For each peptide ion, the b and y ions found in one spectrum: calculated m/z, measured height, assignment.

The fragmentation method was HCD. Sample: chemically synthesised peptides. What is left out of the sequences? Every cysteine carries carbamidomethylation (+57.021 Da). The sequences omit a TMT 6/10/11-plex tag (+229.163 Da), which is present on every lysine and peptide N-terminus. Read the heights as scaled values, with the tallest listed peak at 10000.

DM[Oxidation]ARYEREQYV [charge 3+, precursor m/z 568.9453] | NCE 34
[118.086,3845] "y1+"
[281.150,3845] "y2+"
[345.197,8462] "b1+"
[360.189,1538] "b4++"
[492.233,1538] "b2+"
[506.242,1538] "b6++"
[563.270,3076] "b3+"
[571.783,769] "y8++"
[607.302,4614] "y9++"
[648.814,10000] "b8++"
[680.819,2307] "y10++"
[694.352,1538] "y5+"
[986.458,1538] "y7+"

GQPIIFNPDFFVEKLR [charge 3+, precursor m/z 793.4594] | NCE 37
[175.119,2100] "y1+"
[287.192,2500] "b1+"
[288.203,500] "y2+"
[323.234,1300] "y3++"
[387.755,200] "y4++"
[415.250,10000] "b2+"
[437.290,300] "y5++"
[510.824,600] "y6++"
[512.303,900] "b3+"
[584.358,8398] "y7++"
[625.387,7798] "b4+"
[641.871,200] "y8++"
[645.461,800] "y3+"
[690.398,3999] "y9++"
[738.471,6602] "b5+"
[747.419,1000] "y10++"
[774.503,1100] "y4+"
[820.954,1000] "y11++"
[873.572,1300] "y5+"
[877.496,800] "y12++"
[885.540,2300] "b6+"
[934.038,200] "y13++"
[982.564,1700] "y14++"
[999.582,2500] "b7+"
[1020.640,1400] "y6+"
[1046.088,300] "b14++"
[1046.593,300] "y15++"
[1096.635,200] "b8+"
[1102.630,600] "b15++"
[1167.709,2100] "y7+"
[1211.662,1100] "b9+"
[1282.736,700] "y8+"
[1379.788,3601] "y9+"
[1493.831,900] "y10+"
[1505.799,100] "b11+"
[1640.900,1000] "y11+"
[1753.984,300] "y12+"

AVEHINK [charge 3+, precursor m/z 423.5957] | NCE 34
[301.207,500] "b1+"
[302.205,300] "y3++"
[333.692,7300] "b4++"
[370.734,800] "y4++"
[376.276,2700] "y1+"
[390.234,600] "b5++"
[400.276,1300] "b2+"
[435.256,200] "y5++"
[447.256,500] "b6++"
[484.790,100] "y6++"
[490.319,10000] "y2+"
[529.318,9902] "b3+"
[603.403,3000] "y3+"
[666.377,3201] "b4+"
[779.461,100] "b5+"

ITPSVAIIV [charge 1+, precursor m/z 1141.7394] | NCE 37
[231.170,2300] "y2+"
[343.254,10000] "b1+"
[344.254,3601] "y3+"
[444.302,9199] "b2+"
[541.355,300] "b3+"
[601.392,1400] "y6+"
[628.387,3501] "b4+"
[698.445,200] "y7+"
[727.455,2800] "b5+"
[798.492,3601] "b6+"
[799.492,6899] "y8+"
[911.576,800] "b7+"

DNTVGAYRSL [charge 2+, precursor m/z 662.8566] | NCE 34
[132.102,800] "y1+"
[219.134,2800] "y2+"
[345.197,8799] "b1+"
[375.235,800] "y3+"
[459.240,2000] "b2+"
[538.298,1200] "y4+"
[553.793,9600] "b8++"
[560.288,4800] "b3+"
[597.309,2800] "b9++"
[609.336,800] "y5+"
[659.356,5200] "b4+"
[666.357,3999] "y6+"
[716.378,6401] "b5+"
[765.425,2800] "y7+"
[787.415,10000] "b6+"
[866.473,2000] "y8+"
[950.478,3601] "b7+"
[980.516,7202] "y9+"